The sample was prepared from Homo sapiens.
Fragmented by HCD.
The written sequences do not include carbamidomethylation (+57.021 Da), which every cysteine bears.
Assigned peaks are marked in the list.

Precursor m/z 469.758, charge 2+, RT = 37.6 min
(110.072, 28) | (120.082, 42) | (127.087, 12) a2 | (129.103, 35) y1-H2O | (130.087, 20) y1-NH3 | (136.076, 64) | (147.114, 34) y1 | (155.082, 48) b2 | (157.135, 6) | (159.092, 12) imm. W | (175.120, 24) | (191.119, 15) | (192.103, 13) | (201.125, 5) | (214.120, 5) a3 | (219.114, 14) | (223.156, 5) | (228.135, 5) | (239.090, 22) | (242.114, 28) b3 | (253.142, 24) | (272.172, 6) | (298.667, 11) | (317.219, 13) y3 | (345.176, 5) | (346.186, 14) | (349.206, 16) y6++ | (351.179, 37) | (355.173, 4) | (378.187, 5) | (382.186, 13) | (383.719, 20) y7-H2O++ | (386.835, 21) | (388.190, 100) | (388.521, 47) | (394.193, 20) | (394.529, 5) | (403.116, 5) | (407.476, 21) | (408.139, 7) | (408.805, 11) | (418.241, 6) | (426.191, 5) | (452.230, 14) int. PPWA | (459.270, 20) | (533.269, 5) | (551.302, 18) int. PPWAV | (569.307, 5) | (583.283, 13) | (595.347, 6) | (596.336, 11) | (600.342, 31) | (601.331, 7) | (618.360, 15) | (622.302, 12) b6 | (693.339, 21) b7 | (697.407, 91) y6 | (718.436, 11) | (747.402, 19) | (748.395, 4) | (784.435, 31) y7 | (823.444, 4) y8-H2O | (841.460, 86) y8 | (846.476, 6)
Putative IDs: {"PGSPPWAVK": "99%"}
Mods: none
Formula: C45H67N11O11
Calculated monoisotopic mass: 937.5022 Da
Bonds covered: 6 of 8
Source protein: Protein KRBA1 (KRBA1, A5PL33)
Protein positions: 251-259